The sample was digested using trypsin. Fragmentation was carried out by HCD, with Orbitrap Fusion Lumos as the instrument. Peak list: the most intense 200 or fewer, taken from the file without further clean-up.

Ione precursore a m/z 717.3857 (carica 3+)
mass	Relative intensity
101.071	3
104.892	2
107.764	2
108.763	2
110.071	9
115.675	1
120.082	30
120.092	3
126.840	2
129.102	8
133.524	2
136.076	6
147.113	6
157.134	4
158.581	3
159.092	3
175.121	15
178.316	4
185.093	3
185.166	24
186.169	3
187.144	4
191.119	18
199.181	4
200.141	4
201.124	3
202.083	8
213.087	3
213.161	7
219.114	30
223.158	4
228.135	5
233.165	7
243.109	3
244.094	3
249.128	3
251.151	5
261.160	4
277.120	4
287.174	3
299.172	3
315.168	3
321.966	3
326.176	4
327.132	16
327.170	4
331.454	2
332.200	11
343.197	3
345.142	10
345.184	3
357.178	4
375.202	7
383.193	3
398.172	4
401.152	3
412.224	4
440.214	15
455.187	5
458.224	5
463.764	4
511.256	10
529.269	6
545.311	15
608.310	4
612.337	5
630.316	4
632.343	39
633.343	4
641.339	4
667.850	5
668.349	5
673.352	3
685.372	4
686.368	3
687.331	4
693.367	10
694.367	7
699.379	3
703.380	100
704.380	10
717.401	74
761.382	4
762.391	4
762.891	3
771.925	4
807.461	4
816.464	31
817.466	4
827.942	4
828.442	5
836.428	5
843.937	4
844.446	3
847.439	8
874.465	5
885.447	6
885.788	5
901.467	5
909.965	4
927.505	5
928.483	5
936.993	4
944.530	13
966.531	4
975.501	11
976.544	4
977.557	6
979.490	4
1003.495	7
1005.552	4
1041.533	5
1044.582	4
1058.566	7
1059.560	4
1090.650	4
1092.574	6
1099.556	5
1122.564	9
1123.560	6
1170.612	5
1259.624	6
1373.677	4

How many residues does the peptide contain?
Residues: 19.

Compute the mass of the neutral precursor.
Take the m/z, subtract 1.00728, multiply what remains by 3, and you get 2149.135 Da.

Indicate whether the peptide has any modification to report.
Nope.

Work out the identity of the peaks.
| m/z | ion |
|---|---|
| 175.121 | y1 +R |
| 375.202 | y3 +AE |
| 545.311 | y5 +GI |
| 632.343 | y6 +S |
| 703.380 | y7 +A |
| 816.464 | y8 +I |
| 944.530 | y9 +Q |
| 1058.566 | y10 +N |
| 771.925 | y14^2+ |
| 836.428 | y15^2+ +E |
| 909.965 | y16^2+ +F |
| 966.531 | y17^2+ +L |
| 219.114 | b2 +FA |
| 332.200 | b3 +L |
| 608.310 | b5 +FE |
| 979.490 | b8 +KEN |
| 1092.574 | b9 +L |
| 667.850 | b11^2+ +NQ |
| 685.372 | y7-H2O |
| 927.505 | y9-NH3 |
| 463.764 | y9-H2O^2+ |
| 1041.533 | y10-NH3 |
| 827.942 | y15-NH3^2+ |
| 901.467 | y16-NH3^2+ |
| 847.439 | b7-H2O |
| 191.119 | a2 |
| 200.141 | internal NL-CO |
| 228.135 | internal NL |
| 233.165 | internal LF-CO |
| 243.109 | internal NQ |
| 244.094 | internal EN |
| 249.128 | internal FE-CO |
| 261.160 | internal LF |
| 277.120 | internal FE |
| 357.178 | internal ENL |
| 101.071 | Imm-Q |
| 120.082 | Imm-F |
| 633.343 | y6 isotope |
| 668.349 | b11^2+ isotope |
| 704.380 | y7 isotope |
| 817.466 | y8 isotope |
| 828.442 | y15-NH3^2+ isotope |
| 1059.560 | y10 isotope |

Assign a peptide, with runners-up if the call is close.
FALFEKENLNQIASGIAER, probability 0.99

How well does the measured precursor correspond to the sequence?
The calculated m/z equals 717.3795; accordingly, the error equals +8.6 ppm.

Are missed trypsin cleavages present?
1 in total, after K6.

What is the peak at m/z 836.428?
The ion y15^2+ gives the peak at m/z 836.428; it corresponds to the last 15 residues (EKENLNQIASGIAER), charge 2+.